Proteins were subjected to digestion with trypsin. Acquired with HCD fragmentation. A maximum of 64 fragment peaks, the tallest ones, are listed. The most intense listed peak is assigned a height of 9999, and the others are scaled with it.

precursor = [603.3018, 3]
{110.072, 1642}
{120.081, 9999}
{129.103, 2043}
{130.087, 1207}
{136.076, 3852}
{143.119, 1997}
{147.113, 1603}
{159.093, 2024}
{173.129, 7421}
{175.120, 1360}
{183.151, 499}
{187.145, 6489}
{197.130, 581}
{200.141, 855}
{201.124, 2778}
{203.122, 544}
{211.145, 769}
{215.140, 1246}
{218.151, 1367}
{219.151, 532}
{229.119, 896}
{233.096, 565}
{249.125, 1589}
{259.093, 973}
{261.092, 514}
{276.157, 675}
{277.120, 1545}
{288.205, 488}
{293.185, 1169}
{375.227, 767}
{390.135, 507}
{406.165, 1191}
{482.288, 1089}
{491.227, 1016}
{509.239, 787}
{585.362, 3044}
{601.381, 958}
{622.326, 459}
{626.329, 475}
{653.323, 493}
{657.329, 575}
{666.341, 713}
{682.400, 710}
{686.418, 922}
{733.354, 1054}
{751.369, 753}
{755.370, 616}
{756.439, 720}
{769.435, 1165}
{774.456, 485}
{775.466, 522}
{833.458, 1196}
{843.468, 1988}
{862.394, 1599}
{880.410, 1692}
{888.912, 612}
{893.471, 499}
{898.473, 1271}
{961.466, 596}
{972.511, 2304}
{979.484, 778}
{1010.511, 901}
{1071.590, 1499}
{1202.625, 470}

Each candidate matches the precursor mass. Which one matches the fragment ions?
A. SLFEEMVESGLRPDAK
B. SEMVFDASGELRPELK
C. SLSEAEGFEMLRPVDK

It is A, SLFEEMVESGLRPDAK. Matched b and y fragment ions: 9 for A, 1 for B and 2 for C.

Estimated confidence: 0.99
Interpreted peaks: 120.081 (immonium F) | 129.103 (y1-H2O) | 130.087 (y1-NH3) | 147.113 (y1) | 173.129 (a2) | 200.141 (y2-H2O) | 201.124 (b2) | 218.151 (y2) | 390.135 (internal EEM) | 406.165 (internal FEE) | 657.329 (y12-H2O²⁺) | 666.341 (y12²⁺) | 756.439 (y7) | 843.468 (y8) | 972.511 (y9) | 1071.590 (y10) | 1202.625 (y11)